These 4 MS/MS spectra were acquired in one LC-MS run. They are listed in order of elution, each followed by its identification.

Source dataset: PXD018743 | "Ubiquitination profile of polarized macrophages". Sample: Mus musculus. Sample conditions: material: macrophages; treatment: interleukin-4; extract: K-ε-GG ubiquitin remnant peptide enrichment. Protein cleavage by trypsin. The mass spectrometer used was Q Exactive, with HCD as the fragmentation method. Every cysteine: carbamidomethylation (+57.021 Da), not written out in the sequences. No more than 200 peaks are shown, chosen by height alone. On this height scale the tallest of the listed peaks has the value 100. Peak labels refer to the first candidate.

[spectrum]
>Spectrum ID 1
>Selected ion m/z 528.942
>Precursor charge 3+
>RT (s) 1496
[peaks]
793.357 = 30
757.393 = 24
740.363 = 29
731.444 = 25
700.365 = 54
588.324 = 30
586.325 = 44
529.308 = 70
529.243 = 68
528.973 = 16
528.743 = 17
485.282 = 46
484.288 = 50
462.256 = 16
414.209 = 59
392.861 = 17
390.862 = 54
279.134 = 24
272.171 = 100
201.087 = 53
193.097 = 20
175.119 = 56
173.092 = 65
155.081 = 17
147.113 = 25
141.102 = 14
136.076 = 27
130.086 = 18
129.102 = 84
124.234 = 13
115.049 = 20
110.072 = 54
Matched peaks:
y2: 272.171
y1: 175.119
b5: 700.365
b3: 484.288
y4: 485.282
y5: 586.325
y7-NH3: 740.363
y7: 757.393
Top candidate: K[GG]IQTDQGNTNVPR, 99%
Order taken from the database: K1-Q3, T4-D5, G7-N8, N10-V11

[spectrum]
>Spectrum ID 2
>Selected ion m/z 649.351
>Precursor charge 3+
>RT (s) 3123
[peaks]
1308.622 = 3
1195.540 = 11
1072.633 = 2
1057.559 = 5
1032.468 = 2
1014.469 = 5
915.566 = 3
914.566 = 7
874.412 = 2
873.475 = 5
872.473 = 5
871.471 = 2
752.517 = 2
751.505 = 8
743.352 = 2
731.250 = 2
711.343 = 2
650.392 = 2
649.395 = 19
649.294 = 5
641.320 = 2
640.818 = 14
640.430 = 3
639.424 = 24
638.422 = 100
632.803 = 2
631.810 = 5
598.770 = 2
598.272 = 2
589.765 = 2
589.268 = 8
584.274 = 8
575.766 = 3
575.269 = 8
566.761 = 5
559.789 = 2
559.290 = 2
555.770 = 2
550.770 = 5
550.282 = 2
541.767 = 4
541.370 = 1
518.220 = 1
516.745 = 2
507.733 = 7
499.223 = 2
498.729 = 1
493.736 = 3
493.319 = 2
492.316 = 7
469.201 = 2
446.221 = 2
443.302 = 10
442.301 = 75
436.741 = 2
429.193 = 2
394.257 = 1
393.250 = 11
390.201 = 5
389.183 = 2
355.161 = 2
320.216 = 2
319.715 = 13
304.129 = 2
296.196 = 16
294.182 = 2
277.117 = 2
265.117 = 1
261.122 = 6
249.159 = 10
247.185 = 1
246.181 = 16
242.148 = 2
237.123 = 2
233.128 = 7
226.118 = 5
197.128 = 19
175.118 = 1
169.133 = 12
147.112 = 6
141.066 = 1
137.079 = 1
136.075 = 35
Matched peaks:
y6: 638.422
y4: 442.301
imm. Y: 136.075
y6 iso1: 639.424
internal-PV: 197.128
internal-VPV: 296.196
y2: 246.181
y6^2+: 319.715
internal-PV-CO: 169.133
internal-PVPV: 393.250
b9: 1195.540
y4 iso1: 443.302
y7: 751.505
b9-H2O^2+: 589.268
y8: 914.566
a2: 233.128
internal-PVPVV: 492.316
b8-H2O^2+: 507.733
b2: 261.122
y1: 147.112
b8-H2O: 1014.469
internal-PQ: 226.118
b10: 1308.622
y8 iso1: 915.566
y6 iso2: 640.430
b8: 1032.468
internal-TY-CO: 237.123
b9^2+: 598.272
internal-PVP: 294.182
b6: 874.412
internal-PQENK[GG]: 711.343
b8^2+: 516.745
y10: 1072.633
internal-PVPVV iso1: 493.319
internal-PQEN: 469.201
b9-H2O^2+ iso1: 589.765
b6-NH3^2+: 429.193
b9^2+ iso1: 598.770
internal-PQE: 355.161
b3: 389.183
y6^2+ iso1: 320.216
y5: 541.370
b4: 518.220
imm. Y iso1: 137.079
internal-TY: 265.117
internal-PVPV iso1: 394.257
y2 iso1: 247.185
Top candidate: YPQENK[GG]GTYIPVPVVK, 99%
Source protein: Coagulation factor XIII A chain (F13a1, Q8BH61); Protein positions: 109-124; Organism: Mus musculus; Order taken from the database: Y1-P2, N5-K6, G7-T8, P13-V14

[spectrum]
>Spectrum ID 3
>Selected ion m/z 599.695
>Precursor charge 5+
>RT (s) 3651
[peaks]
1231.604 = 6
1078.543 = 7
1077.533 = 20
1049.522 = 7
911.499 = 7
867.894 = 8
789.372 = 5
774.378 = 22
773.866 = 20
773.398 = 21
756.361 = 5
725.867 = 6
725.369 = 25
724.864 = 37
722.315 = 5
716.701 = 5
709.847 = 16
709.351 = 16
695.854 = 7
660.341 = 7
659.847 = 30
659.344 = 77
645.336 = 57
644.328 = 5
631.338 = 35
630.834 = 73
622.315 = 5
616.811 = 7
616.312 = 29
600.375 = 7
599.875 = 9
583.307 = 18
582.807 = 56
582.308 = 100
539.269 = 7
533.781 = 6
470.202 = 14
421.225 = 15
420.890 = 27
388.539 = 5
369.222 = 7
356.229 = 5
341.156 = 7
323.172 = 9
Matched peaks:
y10^2+: 582.308
y12^2+: 659.344
y11^2+: 630.834
y10^2+ iso1: 582.807
y13^2+: 724.864
y11^2+ iso1: 631.338
y12^2+ iso1: 659.847
b10^2+: 616.312
y11^3+: 420.890
y13^2+ iso1: 725.369
b12^2+: 773.866
b8: 1077.533
y10^2+ iso2: 583.307
b11^2+: 709.351
b11^2+ iso1: 709.847
y11^3+ iso1: 421.225
internal-PGWE: 470.202
b14^2+: 867.894
y3: 369.222
b8^2+: 539.269
b8 iso1: 1078.543
y9-NH3: 1049.522
b10^2+ iso1: 616.811
y13^2+ iso2: 725.867
y9^2+: 533.781
b10: 1231.604
y14^2+: 789.372
y10^3+: 388.539
y11-NH3^2+: 622.315
b2: 356.229
Top candidate: LK[GG]HGHFGWPGWEMGPPGNWSPRPPR, 90%
Source protein: Sequestosome-1 (Sqstm1, Q64337); Protein positions: 188-212; Organism: Mus musculus; Order taken from the database: L1-K2, H3-W8, P9-G10, G17-R22, P23-R25

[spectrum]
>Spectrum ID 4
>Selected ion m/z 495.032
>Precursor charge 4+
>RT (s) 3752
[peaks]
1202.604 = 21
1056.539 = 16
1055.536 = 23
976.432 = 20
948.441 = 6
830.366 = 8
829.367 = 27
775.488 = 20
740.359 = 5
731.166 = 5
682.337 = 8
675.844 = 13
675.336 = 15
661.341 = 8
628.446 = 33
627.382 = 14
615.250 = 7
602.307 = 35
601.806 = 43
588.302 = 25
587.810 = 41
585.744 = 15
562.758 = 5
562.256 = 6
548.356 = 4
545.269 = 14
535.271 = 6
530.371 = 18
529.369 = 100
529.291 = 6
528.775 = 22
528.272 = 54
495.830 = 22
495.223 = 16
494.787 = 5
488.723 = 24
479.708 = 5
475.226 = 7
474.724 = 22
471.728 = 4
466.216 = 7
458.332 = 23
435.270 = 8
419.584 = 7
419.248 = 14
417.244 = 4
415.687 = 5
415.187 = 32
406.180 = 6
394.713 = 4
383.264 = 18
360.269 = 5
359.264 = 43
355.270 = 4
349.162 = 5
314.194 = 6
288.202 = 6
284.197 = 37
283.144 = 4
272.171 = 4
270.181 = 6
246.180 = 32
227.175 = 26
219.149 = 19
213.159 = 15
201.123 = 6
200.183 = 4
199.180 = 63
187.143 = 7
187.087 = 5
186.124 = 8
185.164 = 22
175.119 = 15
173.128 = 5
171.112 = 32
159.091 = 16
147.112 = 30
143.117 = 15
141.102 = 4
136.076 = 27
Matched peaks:
y5: 529.369
a2: 199.180
b10^2+: 528.272
b11^2+: 601.806
y3: 359.264
internal-AVL: 284.197
b11^2+ iso1: 602.307
internal-VA: 171.112
y2: 246.180
y1: 147.112
b2: 227.175
y4: 458.332
b10: 1055.536
internal-VL-CO: 185.164
b10^2+ iso1: 528.775
b11: 1202.604
y5 iso1: 530.371
internal-VAVL: 383.264
b10 iso1: 1056.539
internal-VA-CO: 143.117
internal-VL: 213.159
b12^2+: 675.336
b12^2+ iso1: 675.844
internal-VAV: 270.181
y3 iso1: 360.269
a2 iso1: 200.183
Top candidate: ILPHHQNTGGFFVAVLVK, 99%
Source protein: RNA cytosine C(5)-methyltransferase NSUN2 (Nsun2, Q1HFZ0); Protein positions: 412-429; Organism: Mus musculus; Order taken from the database: P3-G10